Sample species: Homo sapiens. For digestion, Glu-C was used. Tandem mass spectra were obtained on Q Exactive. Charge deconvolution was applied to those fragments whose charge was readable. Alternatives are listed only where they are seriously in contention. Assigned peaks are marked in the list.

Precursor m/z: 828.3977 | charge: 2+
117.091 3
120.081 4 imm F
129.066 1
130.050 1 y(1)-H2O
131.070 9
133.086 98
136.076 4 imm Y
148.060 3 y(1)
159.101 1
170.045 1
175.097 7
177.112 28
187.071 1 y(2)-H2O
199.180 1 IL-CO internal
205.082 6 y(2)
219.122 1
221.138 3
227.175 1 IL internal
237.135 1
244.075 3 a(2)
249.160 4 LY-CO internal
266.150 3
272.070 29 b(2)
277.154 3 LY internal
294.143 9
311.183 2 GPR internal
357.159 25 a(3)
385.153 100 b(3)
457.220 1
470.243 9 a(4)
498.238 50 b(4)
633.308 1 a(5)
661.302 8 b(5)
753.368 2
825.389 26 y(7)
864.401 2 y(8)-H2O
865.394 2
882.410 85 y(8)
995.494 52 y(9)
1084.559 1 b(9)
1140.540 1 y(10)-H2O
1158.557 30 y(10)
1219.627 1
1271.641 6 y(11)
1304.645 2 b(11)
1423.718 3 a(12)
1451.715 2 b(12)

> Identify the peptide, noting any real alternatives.
[-17.0265]-QC[+57.0215]ILYLGPRYGFGE (prob. 0.99)

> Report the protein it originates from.
Peptidyl-prolyl cis-trans isomerase FKBP5 (FKBP5, Q13451), residues 214 to 227.

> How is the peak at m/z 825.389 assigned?
What appears at m/z 825.389 is y(7), namely the last 7 residues (PRYGFGE), charge 1+.

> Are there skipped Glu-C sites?
Zero missed sites.